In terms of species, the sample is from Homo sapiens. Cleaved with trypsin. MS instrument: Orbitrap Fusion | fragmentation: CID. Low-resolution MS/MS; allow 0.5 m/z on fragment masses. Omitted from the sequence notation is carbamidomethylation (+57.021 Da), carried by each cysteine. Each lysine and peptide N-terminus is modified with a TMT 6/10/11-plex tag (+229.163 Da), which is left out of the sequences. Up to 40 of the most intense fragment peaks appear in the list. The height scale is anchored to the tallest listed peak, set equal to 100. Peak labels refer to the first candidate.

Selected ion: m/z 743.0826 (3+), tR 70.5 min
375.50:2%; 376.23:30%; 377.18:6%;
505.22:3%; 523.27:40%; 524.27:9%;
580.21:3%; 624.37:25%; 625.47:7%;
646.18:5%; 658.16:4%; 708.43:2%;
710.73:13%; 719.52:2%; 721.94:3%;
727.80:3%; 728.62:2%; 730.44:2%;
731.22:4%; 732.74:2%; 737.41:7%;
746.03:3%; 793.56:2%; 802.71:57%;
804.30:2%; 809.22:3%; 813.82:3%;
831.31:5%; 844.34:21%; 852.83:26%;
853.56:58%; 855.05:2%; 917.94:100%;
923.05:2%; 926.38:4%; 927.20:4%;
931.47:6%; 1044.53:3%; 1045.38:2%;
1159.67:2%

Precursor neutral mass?
With 1.00728 as the proton mass, (m/z − 1.00728) × 3 = 2226.226 Da.

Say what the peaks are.
376.23: y1, 523.27: y2, 624.37: y3, 737.41: y4, 931.47: b7, 1044.53: b8, 1159.67: b9, 580.21: b9^2, 710.73: b11^2, 746.03: b12^2, 802.71: b13^2, 852.83: b14^2, 926.38: b15^2, 917.94: b15-H2O^2, 844.34: b14-H2O^2 or b14-NH3^2, 377.18: y1 iso1, 524.27: y2 iso1, 625.47: y3 iso1, 1045.38: b8 iso1

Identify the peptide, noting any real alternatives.
SIDISSVLDMEAITFK
Confidence in the match: 0.99

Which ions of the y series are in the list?
y1, y2, y3 and y4.

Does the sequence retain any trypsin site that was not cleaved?
The peptide contains none.

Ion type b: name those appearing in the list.
b7, b8, b9, b11, b12, b13, b14 and b15.